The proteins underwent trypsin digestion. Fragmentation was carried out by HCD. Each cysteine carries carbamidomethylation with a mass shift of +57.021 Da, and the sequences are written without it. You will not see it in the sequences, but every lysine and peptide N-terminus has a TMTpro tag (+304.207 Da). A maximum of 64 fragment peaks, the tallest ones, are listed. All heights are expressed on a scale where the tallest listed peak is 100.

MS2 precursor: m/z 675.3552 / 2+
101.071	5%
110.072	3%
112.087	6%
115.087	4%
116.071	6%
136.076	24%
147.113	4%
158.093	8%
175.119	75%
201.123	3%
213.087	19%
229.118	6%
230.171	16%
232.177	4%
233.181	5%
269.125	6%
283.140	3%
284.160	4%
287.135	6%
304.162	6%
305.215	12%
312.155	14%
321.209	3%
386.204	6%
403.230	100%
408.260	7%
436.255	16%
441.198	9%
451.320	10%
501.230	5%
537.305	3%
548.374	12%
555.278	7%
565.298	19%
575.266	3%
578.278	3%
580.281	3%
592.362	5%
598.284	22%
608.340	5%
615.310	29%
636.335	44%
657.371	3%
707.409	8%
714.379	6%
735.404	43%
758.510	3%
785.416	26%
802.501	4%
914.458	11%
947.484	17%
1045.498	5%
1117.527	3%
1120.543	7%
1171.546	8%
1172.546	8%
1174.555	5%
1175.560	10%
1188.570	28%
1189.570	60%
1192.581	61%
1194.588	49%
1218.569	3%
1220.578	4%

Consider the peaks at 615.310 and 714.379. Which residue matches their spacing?
Measured gap 99.069 versus residue mass 99.068: a match to valine (V).

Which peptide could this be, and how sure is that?
MEAVPDVER (firm, 99%)

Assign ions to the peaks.
403.23 [y3], 175.12 [y1], 636.34 [b3], 735.40 [b4], 615.31 [y5], 785.42 [y7], 598.28 [y5-17], 565.30 [b2], 213.09 [int PD], 947.48 [b6], 436.26 [b1], 312.16 [int VPD], 305.22 [tag ion], 914.46 [y8], 441.20 [int PDVE], 707.41 [a4], 158.09 [y1-17], 408.26 [a1], 112.09 [Imm-R-17], 287.14 [y2-17], 386.20 [y3-17], 229.12 [int VE], 714.38 [y6], 304.16 [y2], 501.23 [y4-17], 608.34 [a3], 201.12 [int VE-28], 537.31 [a2]